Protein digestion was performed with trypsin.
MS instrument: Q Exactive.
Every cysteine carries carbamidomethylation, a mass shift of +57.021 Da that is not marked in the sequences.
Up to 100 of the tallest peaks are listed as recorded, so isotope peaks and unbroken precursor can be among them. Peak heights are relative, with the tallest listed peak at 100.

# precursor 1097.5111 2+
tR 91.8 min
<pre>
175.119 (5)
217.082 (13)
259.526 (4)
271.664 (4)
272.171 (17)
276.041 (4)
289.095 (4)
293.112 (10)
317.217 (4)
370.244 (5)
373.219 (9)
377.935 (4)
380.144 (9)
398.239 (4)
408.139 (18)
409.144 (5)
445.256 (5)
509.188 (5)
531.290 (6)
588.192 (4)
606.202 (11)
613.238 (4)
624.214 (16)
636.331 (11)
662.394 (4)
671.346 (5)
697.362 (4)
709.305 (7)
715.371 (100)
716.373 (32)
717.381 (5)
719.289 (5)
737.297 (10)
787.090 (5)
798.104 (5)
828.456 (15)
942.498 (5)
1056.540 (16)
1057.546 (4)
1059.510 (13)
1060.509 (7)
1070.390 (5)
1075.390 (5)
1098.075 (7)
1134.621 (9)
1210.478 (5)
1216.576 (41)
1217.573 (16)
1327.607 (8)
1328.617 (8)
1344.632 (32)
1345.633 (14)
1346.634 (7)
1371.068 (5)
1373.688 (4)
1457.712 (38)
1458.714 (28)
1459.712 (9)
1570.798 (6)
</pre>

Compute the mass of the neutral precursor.
With 1.00728 as the proton mass, (m/z − 1.00728) × 2 = 2193.008 Da.

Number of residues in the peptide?
Residues: 19.

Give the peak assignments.
175.119 → y1 +R
272.171 → y2 +P
373.219 → y3 +T
531.290 → y5 +SA
715.371 → y7 +PS
828.456 → y8 +L
942.498 → y9 +N
1056.540 → y10 +N
1216.576 → y11 +C
1344.632 → y12 +Q
1457.712 → y13 +L
1570.798 → y14 +I
217.082 → b2 +SE
380.144 → b3 +Y
509.188 → b4 +E
624.214 → b5 +D
737.297 → b6 +I
697.362 → y7-H2O
1327.607 → y12-NH3
606.202 → b5-H2O
719.289 → b6-H2O
709.305 → a6
289.095 → QC internal
293.112 → EY internal
408.139 → YED internal
409.144 → YED internal isotope
716.373 → y7 isotope
717.381 → y7 2nd isotope
1057.546 → y10 isotope
1217.573 → y11 isotope
1328.617 → y12-NH3 isotope
1345.633 → y12 isotope
1346.634 → y12 2nd isotope
1458.714 → y13 isotope
1459.712 → y13 2nd isotope

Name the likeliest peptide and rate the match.
#1 SEYEDILQCNNLPSSATPR [very high, 99%]

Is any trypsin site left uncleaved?
No.

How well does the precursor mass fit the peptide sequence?
The calculated m/z is 1097.5077, so the error is +3.1 ppm.